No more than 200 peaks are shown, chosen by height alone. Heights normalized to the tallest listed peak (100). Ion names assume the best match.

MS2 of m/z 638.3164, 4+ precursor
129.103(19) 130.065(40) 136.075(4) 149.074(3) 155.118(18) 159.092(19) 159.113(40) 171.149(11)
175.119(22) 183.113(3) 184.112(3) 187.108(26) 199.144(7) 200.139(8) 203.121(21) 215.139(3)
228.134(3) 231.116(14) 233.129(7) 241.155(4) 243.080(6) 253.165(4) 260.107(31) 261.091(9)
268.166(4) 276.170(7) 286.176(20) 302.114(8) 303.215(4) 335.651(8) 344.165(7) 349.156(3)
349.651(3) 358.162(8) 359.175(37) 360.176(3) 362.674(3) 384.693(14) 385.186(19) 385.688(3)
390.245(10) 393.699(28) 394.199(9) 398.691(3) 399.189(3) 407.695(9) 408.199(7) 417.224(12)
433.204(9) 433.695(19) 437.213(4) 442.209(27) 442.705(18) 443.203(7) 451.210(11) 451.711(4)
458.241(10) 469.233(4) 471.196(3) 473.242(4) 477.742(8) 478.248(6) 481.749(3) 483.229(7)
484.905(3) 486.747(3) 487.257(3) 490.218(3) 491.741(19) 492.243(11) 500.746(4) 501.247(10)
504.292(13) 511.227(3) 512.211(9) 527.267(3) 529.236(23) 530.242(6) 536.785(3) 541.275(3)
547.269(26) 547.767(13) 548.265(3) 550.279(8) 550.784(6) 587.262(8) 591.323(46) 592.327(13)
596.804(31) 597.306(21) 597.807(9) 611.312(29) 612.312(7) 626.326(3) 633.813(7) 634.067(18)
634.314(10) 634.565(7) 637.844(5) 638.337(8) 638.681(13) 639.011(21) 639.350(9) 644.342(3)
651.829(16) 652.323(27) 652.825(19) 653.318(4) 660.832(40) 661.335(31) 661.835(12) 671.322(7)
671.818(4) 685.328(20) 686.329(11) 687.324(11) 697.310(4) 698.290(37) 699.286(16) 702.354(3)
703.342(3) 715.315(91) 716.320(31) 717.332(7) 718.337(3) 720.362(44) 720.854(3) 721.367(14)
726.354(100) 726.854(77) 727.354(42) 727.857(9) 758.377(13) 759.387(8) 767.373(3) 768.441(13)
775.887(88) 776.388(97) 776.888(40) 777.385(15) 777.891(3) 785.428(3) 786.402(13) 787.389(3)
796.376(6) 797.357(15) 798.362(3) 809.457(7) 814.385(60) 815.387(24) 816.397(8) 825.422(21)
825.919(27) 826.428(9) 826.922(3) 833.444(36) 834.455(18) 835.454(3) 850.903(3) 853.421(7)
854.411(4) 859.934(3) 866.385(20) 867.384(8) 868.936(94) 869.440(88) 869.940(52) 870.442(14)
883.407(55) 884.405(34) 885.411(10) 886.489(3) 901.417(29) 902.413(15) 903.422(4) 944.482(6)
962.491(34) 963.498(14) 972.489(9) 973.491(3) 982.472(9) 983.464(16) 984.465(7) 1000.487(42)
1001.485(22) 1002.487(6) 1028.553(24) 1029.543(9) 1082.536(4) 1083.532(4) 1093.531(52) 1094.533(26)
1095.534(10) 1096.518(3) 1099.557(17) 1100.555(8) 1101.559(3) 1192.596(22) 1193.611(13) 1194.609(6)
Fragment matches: 175.119 is y1 +R, 303.215 is y2 +K, 390.245 is y3 +S, 504.292 is y4 +N, 591.323 is y5 +S, 720.362 is y6 +E, 833.444 is y7 +L, 417.224 is y7++, 962.491 is y8 +E, 481.749 is y8++, 1093.531 is y9 +M, 547.269 is y9++, 1192.596 is y10 +V, 596.804 is y10++, 660.832 is y11++ +Q, 726.354 is y12++ +M, 775.887 is y13++ +V, 825.422 is y14++ +V, 868.936 is y15++ +S, 529.236 is b4, 715.315 is b5 +W, 358.162 is b5++, 814.385 is b6 +V, 407.695 is b6++, 901.417 is b7 +S, 451.210 is b7++, 1000.487 is b8 +V, 500.746 is b8++, 1099.557 is b9 +V, 550.279 is b9++, 487.257 is y4-NH3, 702.354 is y6-H2O, 703.342 is y6-NH3, 944.482 is y8-H2O, 473.242 is y8-NH3++, 651.829 is y11-H2O++, 652.323 is y11-NH3++, 767.373 is y13-NH3++, 859.934 is y15-H2O++, 511.227 is b4-H2O, 512.211 is b4-NH3, 697.310 is b5-H2O, 698.290 is b5-NH3, 349.156 is b5-H2O++, 349.651 is b5-NH3++, 796.376 is b6-H2O, 797.357 is b6-NH3, 398.691 is b6-H2O++, 883.407 is b7-H2O, 442.209 is b7-H2O++, 982.472 is b8-H2O, 983.464 is b8-NH3, 491.741 is b8-H2O++, 1082.536 is b9-NH3, 541.275 is b9-H2O++, 671.322 is b11-NH3++, 720.854 is b12-NH3++, 687.324 is a5, 972.489 is a8, 633.813 is parent-H2O++++, 634.067 is parent-NH3++++, 159.113 is int(VS-CO), 171.149 is int(VV-CO), 187.108 is int(VS), 199.144 is int(VV), 200.139 is int(QV-CO), 203.121 is int(VM-CO), 228.134 is int(QV), 231.116 is int(VM), 243.080 is int(ME-H2O), 260.107 is int(MQ), 261.091 is int(ME), 268.166 is int(VSV-H2O), 286.176 is int(VSV), 302.114 is int(DW), 359.175 is int(VMQ), 458.241 is int(VVMQ), 490.218 is int(MQVM), 587.262 is int(ERDW), 159.092 is immonium W, 360.176 is int(VMQ) isotope, 408.199 is b6++ isotope, 451.711 is b7++ isotope, 492.243 is b8-H2O++ isotope, 530.242 is b4 isotope, 547.767 is y9++ isotope, 548.265 is y9++ 2nd isotope, 550.784 is b9++ isotope, 592.327 is y5 isotope, 597.306 is y10++ isotope, 597.807 is y10++ 2nd isotope, 634.314 is parent-NH3++++ isotope, 634.565 is parent-NH3++++ 2nd isotope, 652.825 is y11-NH3++ isotope, 661.335 is y11++ isotope, 661.835 is y11++ 2nd isotope, 671.818 is b11-NH3++ isotope, 716.320 is b5 isotope, 721.367 is y6 isotope, 726.854 is y12++ isotope, 727.354 is y12++ 2nd isotope, 727.857 is y12++ 3rd isotope, 776.388 is y13++ isotope, 776.888 is y13++ 2nd isotope, 777.385 is y13++ 3rd isotope, 798.362 is b6-NH3 isotope, 815.387 is b6 isotope, 816.397 is b6 2nd isotope, 825.919 is y14++ isotope, 826.428 is y14++ 2nd isotope, 826.922 is y14++ 3rd isotope, 834.455 is y7 isotope, 835.454 is y7 2nd isotope, 869.440 is y15++ isotope, 869.940 is y15++ 2nd isotope, 870.442 is y15++ 3rd isotope, 884.405 is b7-H2O isotope, 885.411 is b7-H2O 2nd isotope, 902.413 is b7 isotope, 903.422 is b7 2nd isotope, 963.498 is y8 isotope, 973.491 is a8 isotope, 984.465 is b8-NH3 isotope, 1001.485 is b8 isotope, 1002.487 is b8 2nd isotope, 1083.532 is b9-NH3 isotope, 1094.533 is y9 isotope, 1095.534 is y9 2nd isotope, 1100.555 is b9 isotope, 1101.559 is b9 2nd isotope
Suggested sequence: QERDWVSVVMQVMELESNSKR [0.99]
Modified residues: none
Molecular formula: C107H176N32O36S2
Monoisotopic mass: 2549.2366 Da
Precursor error: -0.1 ppm
Share of listed intensity explained: 80%
Cleavages seen: 17 of 20
Taxon: Homo sapiens
Observed mass: 2549.236 Da

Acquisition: The sample was prepared from Homo sapiens. Protein cleavage by trypsin. Fragmentation mode: HCD.